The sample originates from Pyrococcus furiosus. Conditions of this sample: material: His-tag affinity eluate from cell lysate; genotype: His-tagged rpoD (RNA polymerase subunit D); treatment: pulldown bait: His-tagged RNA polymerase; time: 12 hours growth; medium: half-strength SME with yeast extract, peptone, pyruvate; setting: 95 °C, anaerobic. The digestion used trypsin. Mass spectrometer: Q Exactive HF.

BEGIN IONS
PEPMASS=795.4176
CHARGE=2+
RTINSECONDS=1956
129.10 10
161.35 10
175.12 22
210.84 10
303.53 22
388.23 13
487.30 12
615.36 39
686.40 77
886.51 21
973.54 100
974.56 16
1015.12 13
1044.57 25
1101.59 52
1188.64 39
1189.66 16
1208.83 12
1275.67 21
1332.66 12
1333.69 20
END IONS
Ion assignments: {"y1 +R": 175.12, "y4 +AAA": 388.23, "y5 +V": 487.30, "y7 +GA": 615.36, "y8 +A": 686.40, "y10 +SI": 886.51, "y11 +S": 973.54, "y12 +A": 1044.57, "y13 +G": 1101.59, "y14 +S": 1188.64, "y15 +S": 1275.67}
Hits:
1. SGLGSSGASSIAGAVAAAR, 99%
Mods: none
Chemical formula: C64H112N22O25
Calculated mass: 1588.8169 Da
Error: +2.4 ppm
Explained intensity: 75%
Cleavages seen: 11 of 18
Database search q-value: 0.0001
Source protein: Homoserine kinase (thrB, Q8U1Z9)
Organism: Pyrococcus furiosus
Residues the ladder does not order: S1-G4, S10-I11, G13-A14